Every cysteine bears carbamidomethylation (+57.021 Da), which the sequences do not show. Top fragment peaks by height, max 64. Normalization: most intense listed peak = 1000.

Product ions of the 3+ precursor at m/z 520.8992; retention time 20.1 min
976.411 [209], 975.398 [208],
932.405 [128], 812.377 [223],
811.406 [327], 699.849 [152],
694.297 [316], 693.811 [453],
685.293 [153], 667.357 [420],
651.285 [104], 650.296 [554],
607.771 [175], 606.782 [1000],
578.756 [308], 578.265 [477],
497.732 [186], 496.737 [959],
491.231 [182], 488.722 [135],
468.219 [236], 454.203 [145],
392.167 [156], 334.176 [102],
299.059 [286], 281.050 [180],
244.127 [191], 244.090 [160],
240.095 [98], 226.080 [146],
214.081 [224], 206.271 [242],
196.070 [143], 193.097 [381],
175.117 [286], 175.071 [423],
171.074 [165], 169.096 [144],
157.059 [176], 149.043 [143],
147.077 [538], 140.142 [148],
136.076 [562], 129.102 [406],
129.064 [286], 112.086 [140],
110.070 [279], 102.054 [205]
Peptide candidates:
1) SSSSGYGGGSSRVCGR (99%)
Modified residues: only the fixed ones; Chemical formula: C59H97N23O25S; Monoisotopic mass: 1559.6747 Da; Share of listed intensity explained: 49%; Bond coverage: 9 of 15; Species: Homo sapiens; Precursor neutral mass: 1559.676 Da; Peptide ends: one end was not made by the enzyme; Residues whose order the peaks leave open: G8-R12, C14-G15
Annotated peaks: y1 = 175.117, y3 = 392.167, y4 = 491.231, y9^2 = 468.219, y10^2 = 496.737, y11^2 = 578.265, y12^2 = 606.782, y13^2 = 650.296, y14^2 = 693.811, b2 = 175.071, y14-NH3^2 = 685.293, b2-H2O = 157.059, b3-H2O = 244.090, a2 = 147.077, Imm-R-NH3 = 112.086, Imm-Y = 136.076

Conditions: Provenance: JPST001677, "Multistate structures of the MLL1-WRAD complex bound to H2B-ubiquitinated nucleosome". The analysed material came from Homo sapiens. Digestion enzyme: trypsin. Data acquired on LTQ Orbitrap Elite.